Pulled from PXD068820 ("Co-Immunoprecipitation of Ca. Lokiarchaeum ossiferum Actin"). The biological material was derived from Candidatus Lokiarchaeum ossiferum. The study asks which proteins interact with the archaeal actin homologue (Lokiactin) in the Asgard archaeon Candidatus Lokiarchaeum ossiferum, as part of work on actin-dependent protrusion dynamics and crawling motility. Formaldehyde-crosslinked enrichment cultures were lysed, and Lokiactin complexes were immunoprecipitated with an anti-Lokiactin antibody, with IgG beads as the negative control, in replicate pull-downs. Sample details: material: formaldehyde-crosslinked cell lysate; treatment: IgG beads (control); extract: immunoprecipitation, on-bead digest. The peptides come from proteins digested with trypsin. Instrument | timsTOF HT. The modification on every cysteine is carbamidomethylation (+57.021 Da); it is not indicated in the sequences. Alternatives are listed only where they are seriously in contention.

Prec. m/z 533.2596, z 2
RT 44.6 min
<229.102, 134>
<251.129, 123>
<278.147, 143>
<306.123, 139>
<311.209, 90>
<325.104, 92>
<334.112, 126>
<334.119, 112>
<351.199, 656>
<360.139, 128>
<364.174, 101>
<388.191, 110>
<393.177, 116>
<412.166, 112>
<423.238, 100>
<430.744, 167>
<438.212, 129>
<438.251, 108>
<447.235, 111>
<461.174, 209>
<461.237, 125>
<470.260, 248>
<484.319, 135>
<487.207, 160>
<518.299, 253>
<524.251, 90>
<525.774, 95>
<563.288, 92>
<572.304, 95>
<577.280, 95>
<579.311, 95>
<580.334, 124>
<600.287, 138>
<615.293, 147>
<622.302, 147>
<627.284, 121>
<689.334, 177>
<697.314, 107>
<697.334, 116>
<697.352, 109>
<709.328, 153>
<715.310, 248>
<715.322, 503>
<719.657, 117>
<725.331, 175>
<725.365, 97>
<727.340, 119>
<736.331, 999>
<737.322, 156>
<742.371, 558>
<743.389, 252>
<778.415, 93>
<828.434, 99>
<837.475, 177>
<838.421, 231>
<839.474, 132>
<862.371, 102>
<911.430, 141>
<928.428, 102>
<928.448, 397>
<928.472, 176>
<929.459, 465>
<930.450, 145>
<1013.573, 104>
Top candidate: HWYLDFGK
Confidence: 99%
Modifications: none; Elemental formula: C53H68N12O12; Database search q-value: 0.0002; From protein: Methionine--tRNA ligase (metG, A0ABY6HJV0); Organism: Candidatus Lokiarchaeum; Precursor neutral mass: 1064.505 Da; Order not shown by the fragments: G7-K8
Peak annotations:
y3: 351.199
b3: 487.207
p-18(2+): 524.251
y5: 579.311
b4: 600.287
b5-18: 697.314
b5: 715.322
y6: 742.371
b6: 862.371
y7-17: 911.430
y7: 928.448
y7 iso1: 929.459